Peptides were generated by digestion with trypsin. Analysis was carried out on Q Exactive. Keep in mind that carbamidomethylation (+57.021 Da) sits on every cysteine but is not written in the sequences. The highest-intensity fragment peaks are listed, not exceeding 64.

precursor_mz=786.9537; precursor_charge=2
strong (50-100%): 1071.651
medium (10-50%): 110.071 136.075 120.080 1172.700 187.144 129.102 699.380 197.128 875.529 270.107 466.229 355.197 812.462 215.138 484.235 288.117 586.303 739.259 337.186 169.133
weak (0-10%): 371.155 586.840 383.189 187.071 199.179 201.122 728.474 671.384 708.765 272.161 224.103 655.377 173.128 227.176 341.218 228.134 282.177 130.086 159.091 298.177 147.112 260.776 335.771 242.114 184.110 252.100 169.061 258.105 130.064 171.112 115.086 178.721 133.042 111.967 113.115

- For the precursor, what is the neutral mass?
  Taking the proton mass 1.00728 off the m/z and then multiplying by 2 gives 1571.893 Da.

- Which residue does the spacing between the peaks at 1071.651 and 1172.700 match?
  A difference of 101.049 is observed; it matches threonine (T), residue mass 101.048.

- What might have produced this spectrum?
  EGTITPVFQNILLK, 99%

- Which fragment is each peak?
  y1 +K = 147.11; y7 = 875.53; y9 +PV = 1071.65; y10 +T = 1172.70; b2 +EG = 187.07; b3 +T = 288.12; y1-H2O = 129.10; y1-NH3 = 130.09; b2-H2O = 169.06; b3-H2O = 270.11; b4-H2O = 383.19; b5-H2O = 484.24; int. GTI = 272.16; int. TPV = 298.18; int. NIL = 341.22; int. PVFQNI = 699.38; imm(F) = 120.08

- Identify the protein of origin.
  alpha-L-fucosidase (MEDL_6741, A0A8S3Q868), residues 173 to 186; the same sequence is also encoded elsewhere (other genes: 1).

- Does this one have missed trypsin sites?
  Count: 0.

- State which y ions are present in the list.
  y1, y7, y9 and y10.